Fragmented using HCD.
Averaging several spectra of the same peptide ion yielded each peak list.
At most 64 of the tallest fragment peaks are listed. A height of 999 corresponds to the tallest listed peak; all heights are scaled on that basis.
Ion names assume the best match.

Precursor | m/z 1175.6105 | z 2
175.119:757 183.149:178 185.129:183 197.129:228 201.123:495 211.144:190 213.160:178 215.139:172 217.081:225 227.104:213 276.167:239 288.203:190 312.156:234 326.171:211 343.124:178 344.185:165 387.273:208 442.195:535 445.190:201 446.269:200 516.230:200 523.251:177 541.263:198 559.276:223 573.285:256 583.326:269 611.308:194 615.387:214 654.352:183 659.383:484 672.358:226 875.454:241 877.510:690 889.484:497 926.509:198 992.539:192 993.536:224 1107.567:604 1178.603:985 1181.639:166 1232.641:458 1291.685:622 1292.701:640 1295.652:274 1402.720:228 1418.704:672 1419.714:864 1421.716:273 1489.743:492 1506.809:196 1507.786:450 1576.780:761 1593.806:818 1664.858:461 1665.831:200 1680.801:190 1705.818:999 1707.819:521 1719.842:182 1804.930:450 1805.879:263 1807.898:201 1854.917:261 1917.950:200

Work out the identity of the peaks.
m/z 175.119: y1
m/z 288.203: y2
m/z 387.273: y3
m/z 615.387: y5
m/z 877.510: y7
m/z 992.539: y8
m/z 1107.567: y9
m/z 1178.603: y10
m/z 1291.685: y11
m/z 1593.806: y14
m/z 1664.858: y15
m/z 1402.720: y12-17
m/z 1489.743: y13-17
m/z 1576.780: y14-17
m/z 445.190: internal DLDT
m/z 993.536: y8 iso1
m/z 1292.701: y11 iso1

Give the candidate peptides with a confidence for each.
KLDLDTASSQLADDVYEVVLR
Estimated confidence: firm, 99%
Alternatives: none

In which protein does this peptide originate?
Protein-export protein SecB (secB, P0AG86), residues 41 to 61.

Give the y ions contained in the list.
y1, y2, y3, y5, y7, y8, y9, y10, y11, y14 and y15.

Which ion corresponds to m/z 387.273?
The signal at m/z 387.273 corresponds to y3, namely the last 3 residues (VLR), charge 1+.